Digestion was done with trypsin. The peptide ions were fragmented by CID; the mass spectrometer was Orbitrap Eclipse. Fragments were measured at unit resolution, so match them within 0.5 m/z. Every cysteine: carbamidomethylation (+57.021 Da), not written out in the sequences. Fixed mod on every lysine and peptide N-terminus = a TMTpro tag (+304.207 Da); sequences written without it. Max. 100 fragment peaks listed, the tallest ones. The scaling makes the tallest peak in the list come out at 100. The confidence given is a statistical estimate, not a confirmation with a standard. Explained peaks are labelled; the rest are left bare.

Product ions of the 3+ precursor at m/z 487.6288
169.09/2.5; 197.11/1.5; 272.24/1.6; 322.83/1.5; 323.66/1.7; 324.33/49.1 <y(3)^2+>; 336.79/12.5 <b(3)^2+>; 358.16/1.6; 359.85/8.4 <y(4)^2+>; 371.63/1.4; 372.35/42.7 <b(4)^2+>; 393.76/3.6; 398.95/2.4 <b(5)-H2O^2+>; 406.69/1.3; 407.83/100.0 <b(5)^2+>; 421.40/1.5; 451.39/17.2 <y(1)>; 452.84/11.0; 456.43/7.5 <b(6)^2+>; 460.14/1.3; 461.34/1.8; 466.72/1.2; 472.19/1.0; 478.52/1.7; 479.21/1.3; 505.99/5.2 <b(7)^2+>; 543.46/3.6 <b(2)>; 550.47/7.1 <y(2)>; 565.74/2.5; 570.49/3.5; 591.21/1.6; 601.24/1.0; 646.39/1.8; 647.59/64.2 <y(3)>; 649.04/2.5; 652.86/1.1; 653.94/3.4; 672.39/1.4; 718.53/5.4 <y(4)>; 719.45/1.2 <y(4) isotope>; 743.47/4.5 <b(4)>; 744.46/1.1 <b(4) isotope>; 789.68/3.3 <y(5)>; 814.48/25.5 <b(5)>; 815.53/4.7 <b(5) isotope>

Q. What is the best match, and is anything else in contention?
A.
* THEAAPVK (confidence 99%)

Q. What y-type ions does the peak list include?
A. y1, y2, y3, y4 and y5.

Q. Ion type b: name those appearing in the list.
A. b2, b3, b4, b5, b6 and b7.

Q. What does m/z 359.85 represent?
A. Peak at m/z 359.85, assigned y(4)^2+: the last 4 residues (APVK), charge 2+.

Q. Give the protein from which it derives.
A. Hexokinase-2 (Hk2, O08528), residues 503 to 510.